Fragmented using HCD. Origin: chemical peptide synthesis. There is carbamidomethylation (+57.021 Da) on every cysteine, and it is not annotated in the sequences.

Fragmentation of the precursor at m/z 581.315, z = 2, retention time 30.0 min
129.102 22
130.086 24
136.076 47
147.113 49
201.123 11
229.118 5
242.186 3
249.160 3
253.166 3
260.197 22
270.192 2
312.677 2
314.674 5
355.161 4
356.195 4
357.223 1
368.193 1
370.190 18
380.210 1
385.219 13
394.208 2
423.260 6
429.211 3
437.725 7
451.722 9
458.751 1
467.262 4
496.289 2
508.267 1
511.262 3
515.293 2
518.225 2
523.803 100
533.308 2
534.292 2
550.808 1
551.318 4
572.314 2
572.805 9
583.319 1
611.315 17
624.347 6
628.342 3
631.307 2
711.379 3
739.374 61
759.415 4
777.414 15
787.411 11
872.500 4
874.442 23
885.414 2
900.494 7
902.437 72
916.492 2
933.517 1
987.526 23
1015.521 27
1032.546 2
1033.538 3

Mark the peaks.
* 147.11 = y1
* 260.20 = y2
* 423.26 = y3
* 551.32 = y4
* 777.41 = y6
* 933.52 = y7
* 467.26 = y7++
* 523.80 = y8++
* 229.12 = b2
* 385.22 = b3
* 611.32 = b5
* 739.37 = b6
* 370.19 = b6++
* 902.44 = b7
* 451.72 = b7++
* 1015.52 = b8
* 508.27 = b8++
* 129.10 = y1-H2O
* 130.09 = y1-NH3
* 242.19 = y2-H2O
* 533.31 = y4-H2O
* 534.29 = y4-NH3
* 380.21 = y6-H2O++
* 916.49 = y7-NH3
* 458.75 = y7-NH3++
* 515.29 = y8-NH3++
* 368.19 = b3-NH3
* 885.41 = b7-NH3
* 201.12 = a2
* 357.22 = a3
* 583.32 = a5
* 711.38 = a6
* 874.44 = a7
* 987.53 = a8
* 572.31 = precursor-H2O++
* 572.81 = precursor-NH3++
* 270.19 = int LR
* 355.16 = int PEQ
* 496.29 = int LRPE
* 511.26 = int RPEQ
* 518.23 = int PEQY
* 631.31 = int PEQYI
* 136.08 = Y immonium

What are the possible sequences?
DLRPEQYIK [99%]

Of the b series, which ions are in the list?
b2, b3, b5, b6, b7 and b8.

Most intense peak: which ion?
m/z 523.803, ion y8++, the last 8 residues (LRPEQYIK), charge 2+.

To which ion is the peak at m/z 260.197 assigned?
Ion: y2. m/z: 260.197. Corresponds to the last 2 residues (IK), charge 1+.

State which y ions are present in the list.
y1, y2, y3, y4, y6, y7 and y8.